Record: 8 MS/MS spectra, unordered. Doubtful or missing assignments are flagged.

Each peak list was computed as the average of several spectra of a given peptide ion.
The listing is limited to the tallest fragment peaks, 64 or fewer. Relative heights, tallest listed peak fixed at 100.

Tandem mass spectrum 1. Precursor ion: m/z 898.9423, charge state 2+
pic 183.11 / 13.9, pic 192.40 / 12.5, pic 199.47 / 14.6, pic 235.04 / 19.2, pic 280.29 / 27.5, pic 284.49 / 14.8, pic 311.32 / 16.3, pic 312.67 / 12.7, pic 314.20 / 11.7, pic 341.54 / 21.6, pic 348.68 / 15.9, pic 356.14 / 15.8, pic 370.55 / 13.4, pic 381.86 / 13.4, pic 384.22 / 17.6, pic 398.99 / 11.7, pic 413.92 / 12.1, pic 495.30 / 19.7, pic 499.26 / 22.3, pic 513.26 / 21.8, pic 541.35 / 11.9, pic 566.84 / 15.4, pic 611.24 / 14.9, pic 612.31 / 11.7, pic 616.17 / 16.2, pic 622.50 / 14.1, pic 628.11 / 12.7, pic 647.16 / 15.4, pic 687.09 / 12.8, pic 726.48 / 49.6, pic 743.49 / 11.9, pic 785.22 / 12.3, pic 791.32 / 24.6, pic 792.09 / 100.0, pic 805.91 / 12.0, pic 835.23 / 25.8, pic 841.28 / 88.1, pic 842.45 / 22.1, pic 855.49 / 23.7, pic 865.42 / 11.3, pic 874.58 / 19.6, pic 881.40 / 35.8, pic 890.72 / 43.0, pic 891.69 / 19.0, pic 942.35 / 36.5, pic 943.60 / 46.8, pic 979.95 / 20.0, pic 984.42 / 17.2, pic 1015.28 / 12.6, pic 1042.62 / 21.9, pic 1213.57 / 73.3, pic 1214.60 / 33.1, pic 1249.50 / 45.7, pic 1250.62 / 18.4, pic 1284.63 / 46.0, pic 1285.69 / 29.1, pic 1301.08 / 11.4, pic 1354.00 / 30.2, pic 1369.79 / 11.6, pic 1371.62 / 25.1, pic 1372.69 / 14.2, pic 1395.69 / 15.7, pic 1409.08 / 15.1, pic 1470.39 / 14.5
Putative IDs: {"GASPLSAGDVTN[Deamidated]DLSHVR": "99%"}
Labelled peaks: b6-H2O 495.30 | b6 513.26 | y5 611.24 | y6 726.48 | y15²⁺ 791.32 | y16²⁺ 835.23 | y7 841.28 | y7 isotope 842.45 | b10 855.49 | y8 942.35 | y11 1213.57 | y11 isotope 1214.60 | y12 1284.63 | y12 isotope 1285.69 | y13 1371.62 | y13 isotope 1372.69

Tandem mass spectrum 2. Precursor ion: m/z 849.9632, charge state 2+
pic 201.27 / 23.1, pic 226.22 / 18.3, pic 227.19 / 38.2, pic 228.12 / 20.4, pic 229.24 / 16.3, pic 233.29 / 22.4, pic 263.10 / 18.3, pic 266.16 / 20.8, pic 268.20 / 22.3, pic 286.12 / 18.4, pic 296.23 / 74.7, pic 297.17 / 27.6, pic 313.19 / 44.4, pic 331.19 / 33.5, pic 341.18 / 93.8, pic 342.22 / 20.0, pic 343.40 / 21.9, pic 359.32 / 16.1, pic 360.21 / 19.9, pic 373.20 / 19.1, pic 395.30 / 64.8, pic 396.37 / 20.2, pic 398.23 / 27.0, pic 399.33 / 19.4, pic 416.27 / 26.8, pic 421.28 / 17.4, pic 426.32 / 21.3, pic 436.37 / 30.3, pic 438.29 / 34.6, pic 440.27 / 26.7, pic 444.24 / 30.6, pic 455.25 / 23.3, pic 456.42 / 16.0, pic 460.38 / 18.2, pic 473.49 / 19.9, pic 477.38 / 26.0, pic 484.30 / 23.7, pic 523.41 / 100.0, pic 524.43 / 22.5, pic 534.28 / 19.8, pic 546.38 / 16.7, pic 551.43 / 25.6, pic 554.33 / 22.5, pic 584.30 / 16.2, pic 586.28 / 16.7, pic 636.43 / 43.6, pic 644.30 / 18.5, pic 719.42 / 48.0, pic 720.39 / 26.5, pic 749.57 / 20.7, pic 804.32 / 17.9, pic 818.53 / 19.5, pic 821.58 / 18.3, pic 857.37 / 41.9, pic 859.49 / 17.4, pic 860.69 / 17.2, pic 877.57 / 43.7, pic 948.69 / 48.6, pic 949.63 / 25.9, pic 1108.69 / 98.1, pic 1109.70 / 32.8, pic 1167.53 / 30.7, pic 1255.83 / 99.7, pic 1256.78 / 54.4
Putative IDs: {"GTGDLFC[Carbamidomethyl]AQLISGL[Label:13C(6)]LK": "99%"}
Labelled peaks: b4-H2O 313.19 | b4 331.19 | a5 416.27 | b5-H2O 426.32 | y4 436.37 | b5 444.24 | y5 523.41 | y5 isotope 524.43 | y6 636.43 | y7 749.57 | b8-H2O 804.32 | y15²⁺ 821.58 | y8 877.57 | y9 948.69 | y9 isotope 949.63 | y10 1108.69 | y10 isotope 1109.70 | y11 1255.83 | y11 isotope 1256.78

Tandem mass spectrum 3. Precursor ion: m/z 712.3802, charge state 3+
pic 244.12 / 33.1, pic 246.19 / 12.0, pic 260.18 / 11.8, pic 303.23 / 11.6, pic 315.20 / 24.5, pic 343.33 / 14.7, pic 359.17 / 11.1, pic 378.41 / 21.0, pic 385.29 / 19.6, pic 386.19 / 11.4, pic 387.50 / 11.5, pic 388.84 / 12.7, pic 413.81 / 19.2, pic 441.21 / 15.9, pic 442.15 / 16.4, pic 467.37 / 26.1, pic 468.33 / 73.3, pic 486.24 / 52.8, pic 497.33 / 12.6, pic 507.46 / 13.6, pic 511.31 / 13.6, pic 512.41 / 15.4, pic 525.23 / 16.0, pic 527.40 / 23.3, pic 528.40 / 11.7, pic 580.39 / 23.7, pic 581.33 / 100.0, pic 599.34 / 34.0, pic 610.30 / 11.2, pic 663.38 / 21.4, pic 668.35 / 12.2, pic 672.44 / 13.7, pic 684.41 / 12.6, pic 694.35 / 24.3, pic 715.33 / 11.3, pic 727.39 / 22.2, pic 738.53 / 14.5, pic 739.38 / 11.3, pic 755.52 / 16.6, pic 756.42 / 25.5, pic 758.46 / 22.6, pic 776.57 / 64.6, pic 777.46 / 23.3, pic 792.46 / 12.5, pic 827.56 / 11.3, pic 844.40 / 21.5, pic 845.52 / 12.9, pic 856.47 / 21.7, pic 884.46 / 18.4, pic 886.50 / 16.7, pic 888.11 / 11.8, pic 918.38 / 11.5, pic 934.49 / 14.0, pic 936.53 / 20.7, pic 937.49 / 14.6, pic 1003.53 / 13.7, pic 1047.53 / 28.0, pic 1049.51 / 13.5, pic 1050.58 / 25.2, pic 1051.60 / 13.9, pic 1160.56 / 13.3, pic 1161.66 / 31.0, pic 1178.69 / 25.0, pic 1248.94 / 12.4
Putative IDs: {"QDAPLFTAIQNC[Carbamidomethyl]PVL[Label:13C(6)]SQVK": "99%"}
Labelled peaks: b2 244.12 | y2 246.19 | b3 315.20 | y7²⁺ 388.84 | a5 497.33 | b5 525.23 | y5 580.39 | b6 672.44 | b7-NH3 756.42 | y7-H2O 758.46 | y7 776.57 | y7 isotope 777.46 | b8 844.40 | b8 isotope 845.52 | y8 936.53 | y8 isotope 937.49 | y9 1050.58 | y9 isotope 1051.60 | y10-NH3 1161.66 | y10 1178.69

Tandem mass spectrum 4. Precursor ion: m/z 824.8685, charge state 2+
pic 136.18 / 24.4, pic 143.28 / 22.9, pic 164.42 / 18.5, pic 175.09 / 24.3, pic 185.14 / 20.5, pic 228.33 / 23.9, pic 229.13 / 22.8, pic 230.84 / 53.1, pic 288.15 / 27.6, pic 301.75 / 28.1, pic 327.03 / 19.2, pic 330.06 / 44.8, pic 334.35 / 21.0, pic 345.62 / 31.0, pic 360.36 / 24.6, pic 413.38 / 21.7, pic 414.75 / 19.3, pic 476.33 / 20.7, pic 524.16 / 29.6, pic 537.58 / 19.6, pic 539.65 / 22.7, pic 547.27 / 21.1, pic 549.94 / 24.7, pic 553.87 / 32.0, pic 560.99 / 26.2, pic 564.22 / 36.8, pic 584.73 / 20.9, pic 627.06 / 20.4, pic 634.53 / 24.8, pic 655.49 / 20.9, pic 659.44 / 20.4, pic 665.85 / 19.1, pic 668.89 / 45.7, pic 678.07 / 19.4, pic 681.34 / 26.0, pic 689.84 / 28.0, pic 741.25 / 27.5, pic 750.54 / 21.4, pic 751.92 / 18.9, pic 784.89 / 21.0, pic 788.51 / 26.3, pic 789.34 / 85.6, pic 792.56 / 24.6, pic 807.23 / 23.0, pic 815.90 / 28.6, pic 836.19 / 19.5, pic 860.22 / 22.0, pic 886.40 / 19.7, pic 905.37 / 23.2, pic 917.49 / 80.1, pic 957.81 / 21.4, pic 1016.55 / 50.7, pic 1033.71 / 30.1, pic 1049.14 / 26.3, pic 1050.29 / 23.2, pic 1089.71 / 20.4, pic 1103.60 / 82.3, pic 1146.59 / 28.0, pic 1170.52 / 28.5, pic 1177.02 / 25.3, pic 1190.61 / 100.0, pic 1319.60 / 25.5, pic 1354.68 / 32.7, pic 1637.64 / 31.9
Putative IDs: {"N[Deamidated]DVESSVQEENLER": "99%"}
Labelled peaks: y1 175.09 | b3 330.06 | y6 789.34 | precursor-H2O²⁺ 815.90 | y7 917.49 | y8 1016.55 | y9 1103.60 | y10 1190.61 | y11 1319.60

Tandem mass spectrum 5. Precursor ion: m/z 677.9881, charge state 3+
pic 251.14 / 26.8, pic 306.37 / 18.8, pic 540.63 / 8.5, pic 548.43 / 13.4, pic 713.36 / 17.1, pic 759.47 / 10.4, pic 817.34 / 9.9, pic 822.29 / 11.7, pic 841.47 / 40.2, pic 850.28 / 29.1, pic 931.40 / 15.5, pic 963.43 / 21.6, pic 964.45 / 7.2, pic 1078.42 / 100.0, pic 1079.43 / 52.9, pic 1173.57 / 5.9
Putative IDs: {"FMDDHGFLDIETPM[Oxidation]L[Label:13C(6)]TK": "90%"}
Labelled peaks: a2 251.14 | y5²⁺ 306.37 | a7 822.29 | y7 841.47 | b7 850.28 | b8 963.43 | b8 isotope 964.45 | b9 1078.42 | b9 isotope 1079.43 | b10-H2O 1173.57

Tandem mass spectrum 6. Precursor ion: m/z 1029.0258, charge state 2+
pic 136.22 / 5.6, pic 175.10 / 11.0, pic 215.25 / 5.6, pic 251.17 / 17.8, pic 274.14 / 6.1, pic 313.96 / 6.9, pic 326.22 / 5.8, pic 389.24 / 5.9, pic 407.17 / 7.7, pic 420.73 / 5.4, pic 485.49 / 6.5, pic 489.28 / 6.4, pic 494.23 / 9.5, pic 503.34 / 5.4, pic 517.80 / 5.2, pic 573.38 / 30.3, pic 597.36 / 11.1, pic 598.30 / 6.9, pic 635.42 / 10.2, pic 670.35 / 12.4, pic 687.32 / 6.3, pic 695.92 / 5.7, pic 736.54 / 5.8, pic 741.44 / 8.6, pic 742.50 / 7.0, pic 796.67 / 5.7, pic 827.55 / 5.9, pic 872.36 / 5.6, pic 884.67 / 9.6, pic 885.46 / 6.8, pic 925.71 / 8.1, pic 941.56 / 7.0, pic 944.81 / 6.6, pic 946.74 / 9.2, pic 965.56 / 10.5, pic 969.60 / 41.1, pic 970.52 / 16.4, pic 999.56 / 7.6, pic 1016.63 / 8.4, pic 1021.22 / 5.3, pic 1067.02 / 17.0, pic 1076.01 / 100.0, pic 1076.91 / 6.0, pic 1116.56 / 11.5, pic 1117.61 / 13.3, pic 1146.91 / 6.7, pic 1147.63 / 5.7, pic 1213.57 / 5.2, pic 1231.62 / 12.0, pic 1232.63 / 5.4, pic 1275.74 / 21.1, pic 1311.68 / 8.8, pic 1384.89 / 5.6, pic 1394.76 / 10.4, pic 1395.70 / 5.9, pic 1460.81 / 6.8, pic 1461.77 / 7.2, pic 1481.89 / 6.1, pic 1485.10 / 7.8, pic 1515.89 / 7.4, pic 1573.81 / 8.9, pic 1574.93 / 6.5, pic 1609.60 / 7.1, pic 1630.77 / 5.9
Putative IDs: {"NLQQLN[Deamidated]AQMAQEAINLTR": "40%", "NLQQLNAQMAQEAIN[Deamidated]LTR": "40%", "N[Deamidated]LQQLNAQMAQEAINLTR": "5%"}
Labelled peaks (first sequence): y1 175.10 | y3 389.24 | y4 503.34 | y10²⁺ 573.38 | b5 597.36 | y6-NH3 670.35 | y6 687.32 | a11 1213.57 | y13 1460.81 | y13 isotope 1461.77 | y14 1573.81 | y14 isotope 1574.93

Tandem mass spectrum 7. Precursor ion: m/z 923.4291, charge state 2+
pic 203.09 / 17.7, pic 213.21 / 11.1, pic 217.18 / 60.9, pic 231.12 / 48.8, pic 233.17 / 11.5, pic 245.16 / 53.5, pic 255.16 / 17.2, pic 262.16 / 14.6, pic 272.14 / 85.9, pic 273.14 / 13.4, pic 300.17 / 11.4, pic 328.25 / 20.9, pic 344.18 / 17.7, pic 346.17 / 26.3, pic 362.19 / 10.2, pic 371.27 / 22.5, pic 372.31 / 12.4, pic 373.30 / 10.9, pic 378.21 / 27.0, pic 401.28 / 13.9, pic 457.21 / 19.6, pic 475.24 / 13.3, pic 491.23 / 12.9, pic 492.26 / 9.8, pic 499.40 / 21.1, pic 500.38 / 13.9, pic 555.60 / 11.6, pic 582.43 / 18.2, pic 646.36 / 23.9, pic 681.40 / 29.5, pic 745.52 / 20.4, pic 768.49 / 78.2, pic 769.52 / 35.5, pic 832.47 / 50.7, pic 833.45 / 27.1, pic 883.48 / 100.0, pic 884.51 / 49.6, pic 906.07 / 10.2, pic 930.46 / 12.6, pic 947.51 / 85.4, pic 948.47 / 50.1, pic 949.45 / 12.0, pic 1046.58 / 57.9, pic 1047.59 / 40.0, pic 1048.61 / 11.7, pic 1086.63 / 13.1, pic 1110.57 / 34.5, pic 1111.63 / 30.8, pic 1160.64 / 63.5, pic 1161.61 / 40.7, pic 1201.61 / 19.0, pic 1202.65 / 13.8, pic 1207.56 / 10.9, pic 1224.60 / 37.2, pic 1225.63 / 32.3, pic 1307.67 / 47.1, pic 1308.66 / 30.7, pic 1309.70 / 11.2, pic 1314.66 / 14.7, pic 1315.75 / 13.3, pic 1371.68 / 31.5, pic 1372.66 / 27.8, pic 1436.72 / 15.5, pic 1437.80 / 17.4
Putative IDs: {"LMTEFNYN[Deamidated]SVM[Oxidation]QVPR": "99%"}
Labelled peaks: a2 217.18 | b2 245.16 | y2-NH3 255.16 | y2 272.14 | b3-H2O 328.25 | b3 346.17 | y3 371.27 | b4-H2O 457.21 | b4 475.24 | y4 499.40 | y5 646.36 | y6 745.52 | y7 832.47 | y7 isotope 833.45 | y8-NH3 930.46 | y8 947.51 | y8 isotope 948.47 | y9 1110.57 | y9 isotope 1111.63 | y10-NH3 1207.56 | y10 1224.60 | y10 isotope 1225.63 | y11 1371.68 | y11 isotope 1372.66

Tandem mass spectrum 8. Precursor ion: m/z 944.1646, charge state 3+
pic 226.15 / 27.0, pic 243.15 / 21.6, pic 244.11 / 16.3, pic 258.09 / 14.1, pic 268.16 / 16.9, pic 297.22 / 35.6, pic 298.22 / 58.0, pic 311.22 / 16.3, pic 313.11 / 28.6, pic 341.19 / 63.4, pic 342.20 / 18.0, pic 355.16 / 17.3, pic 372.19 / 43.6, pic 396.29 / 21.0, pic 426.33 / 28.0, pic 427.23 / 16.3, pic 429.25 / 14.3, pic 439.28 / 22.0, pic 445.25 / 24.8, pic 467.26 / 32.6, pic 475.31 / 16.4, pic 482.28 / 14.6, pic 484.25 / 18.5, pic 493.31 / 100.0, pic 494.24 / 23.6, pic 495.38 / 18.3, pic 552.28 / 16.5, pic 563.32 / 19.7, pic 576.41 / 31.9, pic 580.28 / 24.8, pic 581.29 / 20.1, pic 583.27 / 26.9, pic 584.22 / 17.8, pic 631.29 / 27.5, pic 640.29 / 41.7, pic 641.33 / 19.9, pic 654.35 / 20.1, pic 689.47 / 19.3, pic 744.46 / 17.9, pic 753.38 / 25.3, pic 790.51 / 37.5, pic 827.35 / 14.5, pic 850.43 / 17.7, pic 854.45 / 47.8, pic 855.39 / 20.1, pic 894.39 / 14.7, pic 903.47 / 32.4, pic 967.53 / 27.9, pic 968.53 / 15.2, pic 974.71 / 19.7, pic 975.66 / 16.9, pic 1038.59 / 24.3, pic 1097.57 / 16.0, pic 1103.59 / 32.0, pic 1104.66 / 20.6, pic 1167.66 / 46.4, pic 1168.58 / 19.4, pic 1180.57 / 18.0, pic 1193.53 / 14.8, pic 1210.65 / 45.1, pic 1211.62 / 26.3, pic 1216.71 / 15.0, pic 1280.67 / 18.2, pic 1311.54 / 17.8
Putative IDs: {"GEPAEFPVNGVIPGWIEALTL[Label:13C(6)]M[Oxidation]PVGSK": "99%"}
Labelled peaks: b4 355.16 | y4-H2O 372.19 | b5 or y9²⁺ 484.25 | b6 631.29 | b13²⁺ 654.35 | y7 753.38 | b8 827.35 | y8 854.45 | y8 isotope 855.39 | y9 967.53 | y9 isotope 968.53 | y10 1038.59 | b11 1097.57 | y11 1167.66 | y11 isotope 1168.58 | b12 1210.65 | b12 isotope 1211.62 | y12 1280.67

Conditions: Sample from Escherichia coli. Fragmentation | HCD. MS2 resolution: low (0.5 m/z tolerance).